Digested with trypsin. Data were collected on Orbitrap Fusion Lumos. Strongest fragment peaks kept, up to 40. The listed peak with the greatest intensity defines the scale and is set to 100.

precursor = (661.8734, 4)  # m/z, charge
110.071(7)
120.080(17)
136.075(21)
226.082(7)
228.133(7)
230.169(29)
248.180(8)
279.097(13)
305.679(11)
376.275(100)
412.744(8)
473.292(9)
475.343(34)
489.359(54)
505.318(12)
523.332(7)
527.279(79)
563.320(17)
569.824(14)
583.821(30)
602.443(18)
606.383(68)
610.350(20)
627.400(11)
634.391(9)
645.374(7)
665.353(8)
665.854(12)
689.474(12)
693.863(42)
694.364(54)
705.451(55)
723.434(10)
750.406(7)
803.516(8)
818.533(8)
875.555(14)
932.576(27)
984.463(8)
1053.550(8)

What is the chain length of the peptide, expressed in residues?
The peptide is 21 residues long.

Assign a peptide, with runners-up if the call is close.
(+229.16)-VGSHITGGDIYGIVNENSLIK(+229.16)
Match probability: 99%
Runners-up: none

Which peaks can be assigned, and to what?
ion	m/z
immonium H	110.071
immonium Y	136.075
intact tag	230.169
b4^2	305.679
y1	376.275
b6^2	412.744
b3	473.292
y2	489.359
b9^2	527.279
b10^2	583.821
y3	602.443
b4	610.350
b11^2	665.353
b11^2 isotope	665.854
y4	689.474
b12^2	693.863
b12^2 isotope	694.364
b5	723.434
b13^2	750.406
y5	803.516
b9	1053.550

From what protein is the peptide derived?
V-type proton ATPase catalytic subunit A (ATP6V1A, A0ABI7XGE4), residues 144 to 164.

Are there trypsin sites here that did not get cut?
Zero.

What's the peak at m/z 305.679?
Peak at m/z 305.679, assigned b4^2: the first 4 residues (VGSH), charge 2+.

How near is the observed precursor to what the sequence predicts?
Referenced to the computed m/z of 661.8732, the error is +0.3 ppm.